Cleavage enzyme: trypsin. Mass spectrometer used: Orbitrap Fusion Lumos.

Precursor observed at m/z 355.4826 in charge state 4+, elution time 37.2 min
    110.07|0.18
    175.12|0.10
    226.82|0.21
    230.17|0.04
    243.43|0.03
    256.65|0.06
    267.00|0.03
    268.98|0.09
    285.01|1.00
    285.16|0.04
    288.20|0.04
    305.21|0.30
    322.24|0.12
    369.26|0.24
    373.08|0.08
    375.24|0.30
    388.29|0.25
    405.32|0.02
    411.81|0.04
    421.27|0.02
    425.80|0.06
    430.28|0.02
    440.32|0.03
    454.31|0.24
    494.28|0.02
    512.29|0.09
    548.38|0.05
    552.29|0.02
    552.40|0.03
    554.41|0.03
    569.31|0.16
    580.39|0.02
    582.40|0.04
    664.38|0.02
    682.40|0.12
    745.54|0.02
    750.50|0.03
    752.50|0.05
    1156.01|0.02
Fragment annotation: 175.12 = y(1) +R, 288.20 = y(2) +L, 375.24 = y(3) +S, 512.29 = y(4) +H, 256.65 = y(4)^2+, 569.31 = y(5) +G, 285.16 = y(5)^2+, 682.40 = y(6) +L, 369.26 = b(1)^2+ +(tmtpro)-K(tmtpro), 425.80 = b(2)^2+ +L, 454.31 = b(3)^2+ +G, 494.28 = y(4)-H2O, 552.29 = y(5)-NH3, 664.38 = y(6)-H2O, 110.07 = immonium H, 305.21 = whole tag
Putative peptide: (tmtpro)-K(tmtpro)LGHSLR
Confidence: high, 99%
Explained intensity: 47% | Order taken from the database: none